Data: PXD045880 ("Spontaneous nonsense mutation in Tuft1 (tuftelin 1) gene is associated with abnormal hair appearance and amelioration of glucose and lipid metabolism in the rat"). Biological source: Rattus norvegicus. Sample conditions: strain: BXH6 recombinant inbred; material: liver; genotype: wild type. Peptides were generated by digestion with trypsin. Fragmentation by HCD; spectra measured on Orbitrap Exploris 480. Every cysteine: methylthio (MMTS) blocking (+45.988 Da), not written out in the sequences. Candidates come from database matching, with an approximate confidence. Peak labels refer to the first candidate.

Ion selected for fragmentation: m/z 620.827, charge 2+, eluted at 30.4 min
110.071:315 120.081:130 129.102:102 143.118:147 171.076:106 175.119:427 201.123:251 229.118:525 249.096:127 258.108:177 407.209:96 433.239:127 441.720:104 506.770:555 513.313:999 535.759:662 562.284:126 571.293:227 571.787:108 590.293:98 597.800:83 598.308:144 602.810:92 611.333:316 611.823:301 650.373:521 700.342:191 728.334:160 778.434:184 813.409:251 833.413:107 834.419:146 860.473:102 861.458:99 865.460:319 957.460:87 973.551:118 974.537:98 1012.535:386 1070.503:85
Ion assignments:
- 175.119: y1 +R
- 513.313: y5
- 650.373: y6 +H
- 778.434: y7 +Q
- 865.460: y8 +S
- 433.239: y8++
- 1012.535: y9 +F
- 506.770: y9++
- 571.293: y10++ +E
- 229.118: b2 +VE
- 728.334: b6
- 562.284: y10-H2O++
- 201.123: a2
- 700.342: a6
- 611.823: precursor-H2O++
- 110.071: immonium H
- 120.081: immonium F
ID: VEFSQHPAAVR, very high
Mods: none; Chemical formula: C55H85N17O16; Calculated mass: 1239.6360 Da; Intensity explained: 62%; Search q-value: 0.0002; Protein match: Peptide-N(4)-(N-acetyl-beta-glucosaminyl)asparagine amidase (Ngly1, Q5XI55); Taxon: Rattus norvegicus; Stretches of unproven order: P7-V10